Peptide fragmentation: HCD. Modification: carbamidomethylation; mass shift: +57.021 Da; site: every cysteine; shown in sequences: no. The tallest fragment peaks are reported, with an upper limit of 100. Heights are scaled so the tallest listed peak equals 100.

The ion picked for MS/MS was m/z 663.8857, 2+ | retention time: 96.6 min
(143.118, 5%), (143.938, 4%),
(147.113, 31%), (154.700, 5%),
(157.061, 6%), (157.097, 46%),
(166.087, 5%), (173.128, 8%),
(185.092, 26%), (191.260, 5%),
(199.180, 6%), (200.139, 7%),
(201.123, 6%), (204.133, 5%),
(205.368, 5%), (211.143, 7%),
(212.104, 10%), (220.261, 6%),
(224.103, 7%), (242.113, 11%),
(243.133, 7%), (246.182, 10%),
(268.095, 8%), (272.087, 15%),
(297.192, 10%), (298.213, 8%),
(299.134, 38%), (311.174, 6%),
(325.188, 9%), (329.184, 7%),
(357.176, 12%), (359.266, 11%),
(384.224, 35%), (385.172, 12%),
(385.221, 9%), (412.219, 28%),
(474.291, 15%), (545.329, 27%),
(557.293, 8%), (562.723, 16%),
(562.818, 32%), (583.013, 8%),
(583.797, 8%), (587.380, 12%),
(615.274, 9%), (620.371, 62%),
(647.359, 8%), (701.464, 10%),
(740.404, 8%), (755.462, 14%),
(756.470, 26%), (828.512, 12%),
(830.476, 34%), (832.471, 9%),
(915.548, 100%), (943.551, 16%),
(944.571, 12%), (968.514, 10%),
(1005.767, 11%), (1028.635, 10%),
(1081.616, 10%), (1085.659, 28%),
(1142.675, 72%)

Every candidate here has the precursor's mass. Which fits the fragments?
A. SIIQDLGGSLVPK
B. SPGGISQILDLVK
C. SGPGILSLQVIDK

B = SPGGISQILDLVK. How many b and y ions does each candidate match? 4 for A, 17 for B and 9 for C.

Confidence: 0.99
Fragment assignments: 147.11 (y1), 246.18 (y2), 359.27 (y3), 474.29 (y4), 587.38 (y5), 828.51 (y7), 915.55 (y8), 1028.64 (y9), 1085.66 (y10), 1142.68 (y11), 620.37 (y12++), 185.09 (b2), 242.11 (b3), 299.13 (b4), 412.22 (b5), 740.40 (b8), 968.51 (b10), 224.10 (b3-H2O), 157.10 (a2), 384.22 (a5), 173.13 (int(IS-CO)), 201.12 (int(IS)), 212.10 (int(PGG)), 311.17 (int(ISQ-H2O)), 325.19 (int(PGGI)), 329.18 (int(ISQ))